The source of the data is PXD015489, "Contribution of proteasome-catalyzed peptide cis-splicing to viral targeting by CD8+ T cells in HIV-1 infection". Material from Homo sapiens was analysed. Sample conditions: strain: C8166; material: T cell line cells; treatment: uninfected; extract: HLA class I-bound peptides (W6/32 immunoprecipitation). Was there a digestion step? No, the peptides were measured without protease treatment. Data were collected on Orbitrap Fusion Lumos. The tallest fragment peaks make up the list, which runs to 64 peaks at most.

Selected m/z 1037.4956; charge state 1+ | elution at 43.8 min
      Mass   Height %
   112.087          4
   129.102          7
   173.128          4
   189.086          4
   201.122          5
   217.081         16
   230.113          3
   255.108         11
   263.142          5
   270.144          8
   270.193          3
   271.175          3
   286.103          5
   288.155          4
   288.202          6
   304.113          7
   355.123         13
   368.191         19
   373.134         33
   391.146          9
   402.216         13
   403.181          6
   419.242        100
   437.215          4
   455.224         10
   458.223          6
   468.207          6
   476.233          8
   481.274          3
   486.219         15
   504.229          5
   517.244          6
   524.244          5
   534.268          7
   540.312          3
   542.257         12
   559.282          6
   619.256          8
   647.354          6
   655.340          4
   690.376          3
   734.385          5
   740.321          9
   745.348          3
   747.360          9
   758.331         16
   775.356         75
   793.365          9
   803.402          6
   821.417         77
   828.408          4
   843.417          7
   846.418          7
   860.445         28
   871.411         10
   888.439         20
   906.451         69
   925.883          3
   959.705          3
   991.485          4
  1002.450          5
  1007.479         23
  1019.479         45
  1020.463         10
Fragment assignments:
263.142 → y2 +LM
419.242 → y3 +R
534.268 → y4 +D
647.354 → y5 +I
734.385 → y6 +S
821.417 → y7 +S
217.081 → b2 +SE
304.113 → b3 +S
391.146 → b4 +S
504.229 → b5 +I
619.256 → b6 +D
775.356 → b7 +R
888.439 → b8 +L
517.244 → y4-NH3
803.402 → y7-H2O
373.134 → b4-H2O
486.219 → b5-H2O
758.331 → b7-NH3
871.411 → b8-NH3
189.086 → a2
476.233 → a5
747.360 → a7
860.445 → a8
1019.479 → parent-H2O
1020.463 → parent-NH3
173.128 → int(SI-CO)
201.122 → int(SI)
270.144 → int(SSI-H2O)
270.193 → int(RL)
288.155 → int(SSI)
403.181 → int(SSID)
112.087 → immonium R-NH3
Best candidate: SESSIDRLM
Est. probability: 99%
Molecular formula: C41H72N12O17S | Theoretical neutral mass: 1036.4859 Da | Precursor mass error: +2.3 ppm | Cleavages seen: 7 of 8 | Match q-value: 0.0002 | Protein: Coatomer subunit gamma-1 (COPG1, Q9Y678) | Location: 353-361 | Species: Homo sapiens | Observed mass: 1036.488 Da